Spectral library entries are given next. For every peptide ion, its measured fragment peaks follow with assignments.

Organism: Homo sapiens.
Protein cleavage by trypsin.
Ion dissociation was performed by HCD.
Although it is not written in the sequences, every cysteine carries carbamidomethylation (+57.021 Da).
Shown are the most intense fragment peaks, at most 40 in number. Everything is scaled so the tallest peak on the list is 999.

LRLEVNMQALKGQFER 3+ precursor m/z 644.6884
110.071 38
120.081 49 imm F
129.102 511
175.119 231 y1
201.106 63
242.186 55 int(LK)
253.166 115 b2-17
260.107 51 int(MQ)
270.192 47 b2
363.219 102 b6^2
374.193 42 y6-17^2
382.707 139 y6^2
428.739 76 b7^2
451.230 59 y3
474.768 44 y8^2
492.768 43 b8^2
512.320 191 b4
528.288 44 b9^2
579.288 66 y4
611.388 181 b5
636.311 999 y5
639.016 42 precursor-17^3
725.431 744 b6
747.377 57 y6-17
751.446 47
764.406 620 y6
820.434 57
828.477 167 a7
856.472 279 b7
877.491 343 y7
948.527 359 y8
956.534 49 a8
984.531 135 b8
1027.572 157 a9
1055.568 260 b9
1059.582 56
1060.569 41
1076.587 110 y9
1140.656 163 a10
1168.650 136 b10
Match confidence: very high, 99%